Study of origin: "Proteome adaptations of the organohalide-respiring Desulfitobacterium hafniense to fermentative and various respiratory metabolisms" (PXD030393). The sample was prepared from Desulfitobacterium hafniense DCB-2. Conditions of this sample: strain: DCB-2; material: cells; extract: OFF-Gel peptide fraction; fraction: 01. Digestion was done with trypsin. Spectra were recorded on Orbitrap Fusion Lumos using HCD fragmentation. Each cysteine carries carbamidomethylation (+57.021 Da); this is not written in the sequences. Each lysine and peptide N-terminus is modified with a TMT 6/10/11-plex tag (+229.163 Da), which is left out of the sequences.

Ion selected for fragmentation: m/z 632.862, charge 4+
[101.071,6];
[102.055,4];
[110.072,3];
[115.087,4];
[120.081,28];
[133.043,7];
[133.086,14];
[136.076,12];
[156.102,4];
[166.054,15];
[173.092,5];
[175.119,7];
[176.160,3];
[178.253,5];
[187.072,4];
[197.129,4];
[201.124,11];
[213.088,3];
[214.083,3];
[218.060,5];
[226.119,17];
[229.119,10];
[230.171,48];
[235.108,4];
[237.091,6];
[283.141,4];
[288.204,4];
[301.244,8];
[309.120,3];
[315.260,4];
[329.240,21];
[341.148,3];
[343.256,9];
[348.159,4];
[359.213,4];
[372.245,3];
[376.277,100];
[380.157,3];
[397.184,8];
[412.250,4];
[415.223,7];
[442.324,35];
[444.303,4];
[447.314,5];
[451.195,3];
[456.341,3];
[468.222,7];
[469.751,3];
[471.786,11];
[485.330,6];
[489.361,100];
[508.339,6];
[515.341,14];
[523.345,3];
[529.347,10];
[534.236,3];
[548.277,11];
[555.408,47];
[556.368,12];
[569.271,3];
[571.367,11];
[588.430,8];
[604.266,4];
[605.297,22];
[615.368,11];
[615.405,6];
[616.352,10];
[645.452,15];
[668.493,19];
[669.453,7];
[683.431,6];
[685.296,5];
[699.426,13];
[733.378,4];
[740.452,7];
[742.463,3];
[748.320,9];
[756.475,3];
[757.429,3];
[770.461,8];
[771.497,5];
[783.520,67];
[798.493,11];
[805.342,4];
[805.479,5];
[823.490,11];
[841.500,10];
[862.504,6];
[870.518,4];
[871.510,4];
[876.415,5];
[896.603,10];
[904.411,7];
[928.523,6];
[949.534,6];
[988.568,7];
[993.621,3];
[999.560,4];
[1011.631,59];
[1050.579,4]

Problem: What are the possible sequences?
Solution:
#1 VLLLDLDPQGNATSGCGVIK, 99%

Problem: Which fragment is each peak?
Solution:
376.277 → y1
489.361 → y2
588.430 → y3
645.452 → y4
805.479 → y5
862.504 → y6
949.534 → y7
1050.579 → y8
329.240 → b1
442.324 → b2
555.408 → b3
668.493 → b4
783.520 → b5
896.603 → b6
1011.631 → b7
993.621 → b7-H2O
301.244 → a1
173.092 → int AT
201.124 → int LD-CO
213.088 → int DP
218.060 → int GC
226.119 → int PQ
229.119 → int LD
283.141 → int PQG
341.148 → int DPQ
397.184 → int PQGN
468.222 → int PQGNA
569.271 → int PQGNAT
101.071 → imm(Q)
133.043 → imm(C(cam))
230.171 → tag ion

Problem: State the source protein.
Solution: Sporulation initiation inhibitor protein Soj (Dhaf_4954, B8G0L0), residues 34 to 53.

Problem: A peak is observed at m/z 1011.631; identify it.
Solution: Peak at m/z 1011.631, assigned b7: the first 7 residues (VLLLDLD), charge 1+.

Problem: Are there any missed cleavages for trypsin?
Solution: It has none.